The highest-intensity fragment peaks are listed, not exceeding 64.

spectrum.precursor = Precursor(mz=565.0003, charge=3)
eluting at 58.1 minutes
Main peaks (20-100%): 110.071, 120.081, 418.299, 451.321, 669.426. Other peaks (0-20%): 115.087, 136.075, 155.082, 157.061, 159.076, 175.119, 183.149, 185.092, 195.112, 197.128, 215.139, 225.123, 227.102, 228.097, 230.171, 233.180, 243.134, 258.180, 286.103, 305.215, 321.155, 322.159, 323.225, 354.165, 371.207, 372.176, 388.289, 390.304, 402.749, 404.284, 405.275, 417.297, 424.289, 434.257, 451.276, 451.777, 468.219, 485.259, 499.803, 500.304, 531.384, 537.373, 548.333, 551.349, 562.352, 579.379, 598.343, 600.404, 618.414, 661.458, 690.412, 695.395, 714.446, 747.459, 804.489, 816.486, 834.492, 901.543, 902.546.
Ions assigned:
215.14  a2
225.12  b2-H2O
243.13  b2
305.22  intact tag
354.17  b3-H2O
372.18  b3
402.75  y4++
451.28  y5++
451.32  y1
485.26  b4
499.80  y6++
548.33  y7++
562.35  y2-NH3
579.38  y2
598.34  b5
690.41  y3-NH3
695.40  b6
804.49  y4
901.54  y5
Candidates, best first: {"ELELLPPPPQQK(tmtpro)": "firm, 99%"}
PTMs: a TMTpro tag on K12
Elemental formula: C72[13C]7H130N16[15N]2O22
Precursor error: +0.5 ppm
Bonds covered: 9 of 11
Source protein: Crooked neck-like protein 1 (CRNKL1, Q9BZJ0)
Protein's organism: Homo sapiens
Precursor neutral mass: 1691.979 Da

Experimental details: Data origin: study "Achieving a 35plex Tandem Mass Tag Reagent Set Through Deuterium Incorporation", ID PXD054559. The sample under study is from Homo sapiens. Recorded for this sample: material: cells. Protease for the digest: trypsin. Which fragmentation method? HCD.